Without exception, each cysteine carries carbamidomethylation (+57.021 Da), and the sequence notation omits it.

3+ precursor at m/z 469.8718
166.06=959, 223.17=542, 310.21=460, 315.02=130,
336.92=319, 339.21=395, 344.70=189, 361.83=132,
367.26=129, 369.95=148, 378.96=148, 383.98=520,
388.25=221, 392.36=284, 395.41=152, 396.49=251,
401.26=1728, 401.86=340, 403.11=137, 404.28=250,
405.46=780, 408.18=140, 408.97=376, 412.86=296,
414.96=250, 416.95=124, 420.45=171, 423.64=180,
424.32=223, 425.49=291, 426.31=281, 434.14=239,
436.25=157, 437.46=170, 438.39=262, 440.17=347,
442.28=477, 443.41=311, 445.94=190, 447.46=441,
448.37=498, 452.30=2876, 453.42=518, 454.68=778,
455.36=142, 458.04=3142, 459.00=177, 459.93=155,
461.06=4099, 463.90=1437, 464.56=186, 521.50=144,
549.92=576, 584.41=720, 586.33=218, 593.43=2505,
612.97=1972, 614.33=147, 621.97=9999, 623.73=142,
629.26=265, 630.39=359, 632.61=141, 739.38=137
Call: SGSRGGSGGSHGGGSGF
Confidence: firm, 99%
Also possible: -
Modified residues: none; Chemical formula: C54H82N22O23; Monoisotopic mass: 1406.5923 Da; Intensity explained: 42%; Bond coverage: 5 of 16; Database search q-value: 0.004; From protein: Keratin, type I cytoskeletal 9 (KRT9, P35527); Position in protein: 576-592; Taxon: Homo sapiens; Cleavage: one end was not made by the enzyme
Matched peaks: 166.06: y1, 310.21: y3, 388.25: b4, 401.26: y10-H2O++, 424.32: y5, 549.92: b14++, 593.43: b15++, 612.97: b16-H2O++, 621.97: b16++

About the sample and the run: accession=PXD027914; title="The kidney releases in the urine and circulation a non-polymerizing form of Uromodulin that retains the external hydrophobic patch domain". The sample was obtained from Homo sapiens. Recorded for this sample: method: Orbitrap Fusion Lumos, chymotrypsin digest, CID. Digested with chymotrypsin. The fragments were produced by CID. Fragment tolerance: 0.5 m/z.